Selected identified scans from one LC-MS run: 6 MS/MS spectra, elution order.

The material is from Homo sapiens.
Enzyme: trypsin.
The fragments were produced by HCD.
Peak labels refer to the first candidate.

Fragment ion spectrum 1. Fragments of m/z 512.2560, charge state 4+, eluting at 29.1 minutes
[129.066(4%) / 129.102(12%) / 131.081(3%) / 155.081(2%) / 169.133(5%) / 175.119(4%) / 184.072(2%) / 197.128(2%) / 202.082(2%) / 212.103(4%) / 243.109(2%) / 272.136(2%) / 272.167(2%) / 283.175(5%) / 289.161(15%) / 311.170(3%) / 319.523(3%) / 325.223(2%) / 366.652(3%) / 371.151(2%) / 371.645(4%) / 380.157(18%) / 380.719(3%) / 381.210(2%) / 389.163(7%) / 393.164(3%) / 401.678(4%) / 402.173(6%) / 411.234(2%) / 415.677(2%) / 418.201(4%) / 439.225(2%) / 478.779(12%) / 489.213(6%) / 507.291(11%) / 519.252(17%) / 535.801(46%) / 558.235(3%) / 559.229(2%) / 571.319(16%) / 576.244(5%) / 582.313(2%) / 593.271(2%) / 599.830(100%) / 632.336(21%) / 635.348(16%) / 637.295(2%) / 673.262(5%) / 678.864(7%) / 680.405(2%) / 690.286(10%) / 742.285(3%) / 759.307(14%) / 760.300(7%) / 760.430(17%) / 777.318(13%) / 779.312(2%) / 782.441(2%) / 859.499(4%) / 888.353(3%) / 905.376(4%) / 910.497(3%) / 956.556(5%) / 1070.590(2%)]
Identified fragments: 175.119 [y1 +R] | 289.161 [y2 +N] | 418.201 [y3 +E] | 519.252 [y4 +T] | 632.336 [y5 +I] | 760.430 [y6 +K] | 380.719 [y6++] | 859.499 [y7 +V] | 956.556 [y8 +P] | 478.779 [y8++] | 319.523 [y8+++] | 507.291 [y9++ +G] | 1070.590 [y10 +G] | 535.801 [y10++] | 571.319 [y11++ +A] | 599.830 [y12++ +G] | 635.348 [y13++ +A] | 678.864 [y14++ +S] | 489.213 [b4] | 576.244 [b5 +S] | 690.286 [b6 +N] | 777.318 [b7 +S] | 389.163 [b7++] | 905.376 [b9 +AG] | 272.136 [y2-NH3] | 558.235 [b5-H2O] | 673.262 [b6-NH3] | 759.307 [b7-H2O] | 380.157 [b7-H2O++] | 415.677 [b8-H2O++] | 888.353 [b9-NH3] | 129.066 [int(AG)] | 155.081 [int(GP)] | 169.133 [int(PV-CO)] | 184.072 [int(SN-H2O)] | 197.128 [int(PV)] | 202.082 [int(SN)] | 212.103 [int(GGP)] | 243.109 [int(GAGG)] | 311.170 [int(GGPV)] | 325.223 [int(PVK)]
Top candidate: KMNDSNSAGAGGPVKITENR [0.99]
Modifications: none; Residues the ladder does not order: K1-D4

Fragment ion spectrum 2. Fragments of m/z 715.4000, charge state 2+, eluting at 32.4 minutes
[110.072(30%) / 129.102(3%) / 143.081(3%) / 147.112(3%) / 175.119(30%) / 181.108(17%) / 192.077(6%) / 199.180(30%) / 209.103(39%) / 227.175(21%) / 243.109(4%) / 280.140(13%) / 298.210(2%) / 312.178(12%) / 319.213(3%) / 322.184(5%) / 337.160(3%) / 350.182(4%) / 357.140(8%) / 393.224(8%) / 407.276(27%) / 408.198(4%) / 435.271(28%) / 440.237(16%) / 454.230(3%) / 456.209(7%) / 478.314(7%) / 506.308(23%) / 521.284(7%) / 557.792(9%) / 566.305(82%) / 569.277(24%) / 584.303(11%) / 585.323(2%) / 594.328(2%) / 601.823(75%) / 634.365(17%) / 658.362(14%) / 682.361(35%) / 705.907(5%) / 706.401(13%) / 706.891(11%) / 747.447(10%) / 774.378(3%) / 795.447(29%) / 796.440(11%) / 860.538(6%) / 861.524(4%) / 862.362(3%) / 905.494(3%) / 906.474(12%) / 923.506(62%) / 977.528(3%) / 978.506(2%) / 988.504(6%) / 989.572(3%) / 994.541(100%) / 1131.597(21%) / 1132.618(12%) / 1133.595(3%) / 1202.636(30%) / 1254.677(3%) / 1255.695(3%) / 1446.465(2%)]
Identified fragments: 175.119 [y1 +R] | 312.178 [y2 +H] | 440.237 [y3 +Q] | 569.277 [y4 +E] | 682.361 [y5 +L] | 795.447 [y6 +L] | 923.506 [y7 +Q] | 994.541 [y8 +A] | 1131.597 [y9 +H] | 566.305 [y9++] | 1202.636 [y10 +A] | 601.823 [y10++] | 658.362 [y11++ +I] | 227.175 [b2 +II] | 298.210 [b3 +A] | 435.271 [b4 +H] | 506.308 [b5 +A] | 634.365 [b6 +Q] | 747.447 [b7 +L] | 860.538 [b8 +L] | 989.572 [b9 +E] | 1254.677 [b11 +QH] | 905.494 [y7-H2O] | 906.474 [y7-NH3] | 977.528 [y8-NH3] | 557.792 [y9-NH3++] | 199.180 [a2] | 407.276 [a4] | 478.314 [a5] | 705.907 [precursor-H2O++] | 706.401 [precursor-NH3++] | 181.108 [int(AH-CO)] | 209.103 [int(AH)] | 280.140 [int(AHA)] | 322.184 [int(IAH)] | 337.160 [int(HAQ)] | 393.224 [int(IAHA)] | 408.198 [int(AHAQ)] | 110.072 [immonium H]
Top candidate: IIAHAQLLEQHR as its M+1 isotope [0.90]
Modifications: none; Residues the ladder does not order: none

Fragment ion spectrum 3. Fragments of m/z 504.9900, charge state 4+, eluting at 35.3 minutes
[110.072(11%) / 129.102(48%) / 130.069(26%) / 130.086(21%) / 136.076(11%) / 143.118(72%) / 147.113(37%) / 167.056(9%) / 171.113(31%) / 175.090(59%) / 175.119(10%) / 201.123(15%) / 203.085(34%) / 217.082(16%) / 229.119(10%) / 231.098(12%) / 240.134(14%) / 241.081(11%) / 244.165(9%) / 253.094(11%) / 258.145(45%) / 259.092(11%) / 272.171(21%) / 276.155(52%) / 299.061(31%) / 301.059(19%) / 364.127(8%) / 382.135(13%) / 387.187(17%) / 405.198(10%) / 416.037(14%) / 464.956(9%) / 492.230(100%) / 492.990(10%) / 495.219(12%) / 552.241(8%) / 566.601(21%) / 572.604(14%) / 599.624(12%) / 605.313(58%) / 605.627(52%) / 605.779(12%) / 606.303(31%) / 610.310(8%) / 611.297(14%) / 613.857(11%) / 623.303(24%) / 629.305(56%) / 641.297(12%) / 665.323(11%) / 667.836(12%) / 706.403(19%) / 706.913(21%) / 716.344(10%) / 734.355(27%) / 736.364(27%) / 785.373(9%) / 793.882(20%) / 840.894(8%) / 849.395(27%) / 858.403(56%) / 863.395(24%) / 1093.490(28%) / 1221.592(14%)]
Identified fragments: 147.113 [y1 +K] | 276.155 [y2 +E] | 405.198 [y3 +E] | 492.230 [y4 +S] | 605.313 [y5 +L] | 734.355 [y6 +E] | 863.395 [y7 +E] | 1093.490 [y9 +TE] | 1221.592 [y10 +K] | 611.297 [y10++] | 667.836 [y11++ +L] | 736.364 [y12++ +H] | 793.882 [y13++ +D] | 858.403 [y14++ +E] | 572.604 [y14+++] | 605.627 [y15+++ +V] | 629.305 [y16+++ +A] | 203.085 [b2 +MA] | 129.102 [y1-H2O] | 130.086 [y1-NH3] | 258.145 [y2-H2O] | 130.069 [y2-NH3++] | 387.187 [y3-H2O] | 716.344 [y6-H2O] | 785.373 [y13-NH3++] | 849.395 [y14-H2O++] | 175.090 [a2] | 143.118 [int(AV-CO)] | 171.113 [int(AV)] | 201.123 [int(LS)] | 217.082 [int(SE)] | 229.119 [int(VE)] | 231.098 [int(TE)] | 241.081 [int(EE-H2O)] | 253.094 [int(DH)] | 259.092 [int(EE)] | 364.127 [int(EDH-H2O)] | 382.135 [int(EDH)] | 495.219 [int(EDHL)] | 110.072 [immonium H]
Top candidate: MAVEDHLKTEEELSEEK [0.99]
Modifications: none; Residues the ladder does not order: T9-E10

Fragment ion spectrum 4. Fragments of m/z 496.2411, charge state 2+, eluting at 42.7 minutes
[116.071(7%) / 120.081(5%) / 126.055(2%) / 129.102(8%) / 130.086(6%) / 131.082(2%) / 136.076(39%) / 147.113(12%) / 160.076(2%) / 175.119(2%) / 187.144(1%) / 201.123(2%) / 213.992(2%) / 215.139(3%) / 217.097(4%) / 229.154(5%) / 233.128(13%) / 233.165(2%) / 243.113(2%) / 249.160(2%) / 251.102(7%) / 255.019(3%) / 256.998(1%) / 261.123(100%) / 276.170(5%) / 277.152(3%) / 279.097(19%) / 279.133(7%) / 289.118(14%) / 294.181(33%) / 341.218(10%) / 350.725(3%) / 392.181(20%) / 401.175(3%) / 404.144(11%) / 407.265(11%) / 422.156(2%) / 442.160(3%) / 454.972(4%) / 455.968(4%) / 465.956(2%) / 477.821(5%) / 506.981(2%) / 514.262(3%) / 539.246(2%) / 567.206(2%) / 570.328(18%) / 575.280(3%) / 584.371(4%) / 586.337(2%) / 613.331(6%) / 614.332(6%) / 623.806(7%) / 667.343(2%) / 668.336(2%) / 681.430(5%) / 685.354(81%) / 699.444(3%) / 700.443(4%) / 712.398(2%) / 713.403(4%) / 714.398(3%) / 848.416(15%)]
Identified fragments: 147.113 [y1 +K] | 294.181 [y2 +F] | 407.265 [y3 +L] | 570.328 [y4 +Y] | 685.354 [y5 +D] | 848.416 [y6 +Y] | 422.156 [b3 +(+42.01)-TYD] | 129.102 [y1-H2O] | 130.086 [y1-NH3] | 276.170 [y2-H2O] | 277.152 [y2-NH3] | 667.343 [y5-H2O] | 289.118 [b2-H2O] | 404.144 [b3-H2O] | 567.206 [b4-H2O] | 116.071 [a1] | 279.133 [a2] | 251.102 [int(YD-CO)] | 279.097 [int(YD)] | 392.181 [int(DYL)] | 442.160 [int(YDY)] | 539.246 [int(DYLF)] | 120.081 [immonium F] | 136.076 [immonium Y]
Top candidate: (+42.01)-TYDYLFK [0.99]
Modifications: acetylation on the N-terminus; Residues the ladder does not order: none

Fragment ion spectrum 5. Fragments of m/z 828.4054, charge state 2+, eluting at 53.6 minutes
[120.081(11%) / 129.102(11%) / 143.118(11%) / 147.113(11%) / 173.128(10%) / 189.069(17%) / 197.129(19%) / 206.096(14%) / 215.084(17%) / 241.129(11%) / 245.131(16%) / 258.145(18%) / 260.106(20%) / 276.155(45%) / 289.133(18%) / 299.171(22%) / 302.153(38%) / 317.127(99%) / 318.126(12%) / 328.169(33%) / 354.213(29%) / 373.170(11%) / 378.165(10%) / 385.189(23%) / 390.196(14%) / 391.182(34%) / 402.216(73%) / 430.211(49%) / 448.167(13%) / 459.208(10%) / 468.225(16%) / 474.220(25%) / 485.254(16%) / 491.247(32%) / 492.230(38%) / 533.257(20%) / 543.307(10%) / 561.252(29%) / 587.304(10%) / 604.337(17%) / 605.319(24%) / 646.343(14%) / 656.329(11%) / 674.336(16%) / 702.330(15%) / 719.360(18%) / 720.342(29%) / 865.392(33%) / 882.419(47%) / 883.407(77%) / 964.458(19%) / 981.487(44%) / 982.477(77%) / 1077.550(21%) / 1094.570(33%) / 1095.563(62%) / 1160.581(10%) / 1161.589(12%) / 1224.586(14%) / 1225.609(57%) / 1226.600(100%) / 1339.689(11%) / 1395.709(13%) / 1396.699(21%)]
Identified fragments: 147.113 [y1 +K] | 276.155 [y2 +E] | 391.182 [y3 +N(+0.98)] | 492.230 [y4 +T] | 605.319 [y5 +I] | 720.342 [y6 +D] | 883.407 [y7 +Y] | 982.477 [y8 +V] | 1095.563 [y9 +L] | 1226.600 [y10 +M] | 1339.689 [y11 +I] | 1396.699 [y12 +G] | 260.106 [b3 +GAM] | 317.127 [b4 +G] | 430.211 [b5 +I] | 561.252 [b6 +M] | 674.336 [b7 +L] | 129.102 [y1-H2O] | 258.145 [y2-H2O] | 373.170 [y3-H2O] | 474.220 [y4-H2O] | 587.304 [y5-H2O] | 702.330 [y6-H2O] | 865.392 [y7-H2O] | 964.458 [y8-H2O] | 1077.550 [y9-H2O] | 656.329 [b7-H2O] | 289.133 [a4] | 402.216 [a5] | 533.257 [a6] | 646.343 [a7] | 189.069 [int(MG)] | 245.131 [int(IM)] | 302.153 [int(MGI)] | 378.165 [int(VYD)] | 459.208 [int(ITN(+0.98)E)] | 491.247 [int(LVYD)]
Top candidate: GAMGIMLVYDITN(+0.98)EK [0.99]
Modifications: deamidation on N13; Residues the ladder does not order: G1-M3

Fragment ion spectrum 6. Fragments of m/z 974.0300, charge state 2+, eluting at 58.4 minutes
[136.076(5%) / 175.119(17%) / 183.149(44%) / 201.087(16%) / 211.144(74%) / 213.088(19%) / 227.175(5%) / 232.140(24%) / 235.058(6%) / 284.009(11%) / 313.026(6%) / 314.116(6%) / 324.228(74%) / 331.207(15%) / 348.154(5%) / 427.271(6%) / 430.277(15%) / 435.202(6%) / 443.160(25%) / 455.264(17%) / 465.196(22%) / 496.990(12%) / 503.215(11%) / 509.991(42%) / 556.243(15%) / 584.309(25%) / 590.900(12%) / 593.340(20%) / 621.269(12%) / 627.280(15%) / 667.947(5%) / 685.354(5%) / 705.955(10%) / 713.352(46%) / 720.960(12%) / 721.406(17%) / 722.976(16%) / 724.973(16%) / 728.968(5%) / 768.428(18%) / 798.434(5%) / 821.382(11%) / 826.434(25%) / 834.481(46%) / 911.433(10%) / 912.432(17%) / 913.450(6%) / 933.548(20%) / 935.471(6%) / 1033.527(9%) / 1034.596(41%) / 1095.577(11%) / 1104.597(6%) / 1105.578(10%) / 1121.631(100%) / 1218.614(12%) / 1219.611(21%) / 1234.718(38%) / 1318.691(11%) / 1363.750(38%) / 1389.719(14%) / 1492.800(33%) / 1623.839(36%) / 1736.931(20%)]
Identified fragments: 175.119 [y1 +R] | 232.140 [y2 +G] | 331.207 [y3 +V] | 430.277 [y4 +V] | 593.340 [y5 +Y] | 834.481 [y7 +LQ] | 933.548 [y8 +V] | 1034.596 [y9 +T] | 1121.631 [y10 +S] | 1234.718 [y11 +I] | 1363.750 [y12 +E] | 1492.800 [y13 +E] | 1623.839 [y14 +M] | 1736.931 [y15 +L] | 211.144 [b2 +PL] | 324.228 [b3 +L] | 455.264 [b4 +M] | 584.309 [b5 +E] | 713.352 [b6 +E] | 826.434 [b7 +I] | 1104.597 [y10-NH3] | 1095.577 [b10-H2O] | 183.149 [a2] | 427.271 [a4] | 685.354 [a6] | 227.175 [int(LL)] | 503.215 [int(LMEE)] | 136.076 [immonium Y]
Top candidate: PLLMEEISTVLQYVVGR [0.99]
Modifications: none; Residues the ladder does not order: P1-L2, L11-Q12